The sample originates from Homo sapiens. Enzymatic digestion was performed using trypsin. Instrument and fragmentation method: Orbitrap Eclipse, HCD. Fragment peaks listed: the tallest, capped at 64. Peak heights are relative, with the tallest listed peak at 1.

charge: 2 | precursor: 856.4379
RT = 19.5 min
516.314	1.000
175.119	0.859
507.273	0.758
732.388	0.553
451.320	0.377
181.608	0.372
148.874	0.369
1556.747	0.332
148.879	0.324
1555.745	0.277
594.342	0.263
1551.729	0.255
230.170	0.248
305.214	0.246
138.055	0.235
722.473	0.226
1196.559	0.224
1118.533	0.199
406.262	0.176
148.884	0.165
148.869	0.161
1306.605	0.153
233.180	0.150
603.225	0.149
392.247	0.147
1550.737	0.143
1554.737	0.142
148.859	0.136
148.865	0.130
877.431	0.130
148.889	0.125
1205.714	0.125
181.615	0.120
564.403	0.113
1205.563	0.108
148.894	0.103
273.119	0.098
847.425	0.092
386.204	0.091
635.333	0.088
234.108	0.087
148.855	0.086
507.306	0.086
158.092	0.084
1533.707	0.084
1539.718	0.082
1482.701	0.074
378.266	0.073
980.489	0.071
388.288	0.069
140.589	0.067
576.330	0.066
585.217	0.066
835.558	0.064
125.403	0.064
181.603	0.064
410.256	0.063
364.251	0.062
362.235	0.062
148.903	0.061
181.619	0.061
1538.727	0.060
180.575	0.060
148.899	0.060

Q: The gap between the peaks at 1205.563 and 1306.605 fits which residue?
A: Observed 101.042, residue mass 101.048, matched to threonine (T).

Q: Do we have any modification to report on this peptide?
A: Yep: a TMTpro tag on the N-terminus.

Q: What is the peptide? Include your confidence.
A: (+304.21)-TTSPSSDTDLLDR - secure

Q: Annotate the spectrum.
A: 158.092: y1-NH3, 175.119: y1, 273.119: y2-NH3, 305.214: intact tag, 378.266: a1, 386.204: y3-NH3, 406.262: b1, 507.306: b2, 516.314: y4, 576.330: b3-H2O, 594.342: b3, 603.225: internal PSSDTD, 732.388: y6, 980.489: b7, 1118.533: y10, 1196.559: b9, 1205.563: y11, 1306.605: y12